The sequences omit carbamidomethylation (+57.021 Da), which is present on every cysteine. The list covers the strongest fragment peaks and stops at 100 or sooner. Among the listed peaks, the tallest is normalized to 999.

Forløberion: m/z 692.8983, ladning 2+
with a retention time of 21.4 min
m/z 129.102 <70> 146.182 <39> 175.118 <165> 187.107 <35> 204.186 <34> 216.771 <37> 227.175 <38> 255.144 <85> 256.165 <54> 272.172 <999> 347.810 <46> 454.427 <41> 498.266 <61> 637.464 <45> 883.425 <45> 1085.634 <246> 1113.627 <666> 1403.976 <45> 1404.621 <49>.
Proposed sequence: unassigned
Precursor neutral mass: 1383.782 Da

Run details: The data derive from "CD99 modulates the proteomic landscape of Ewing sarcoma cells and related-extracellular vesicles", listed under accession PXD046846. organism=Homo sapiens. The sample: strain: TC-71; material: extracellular vesicles from cell culture medium; health: Ewing sarcoma; medium: IMDM with 10% vesicle-depleted fetal bovine serum; time: 24 h conditioning; extract: RIPA lysate, tryptic digest. Protein cleavage by trypsin. Measured on Q Exactive.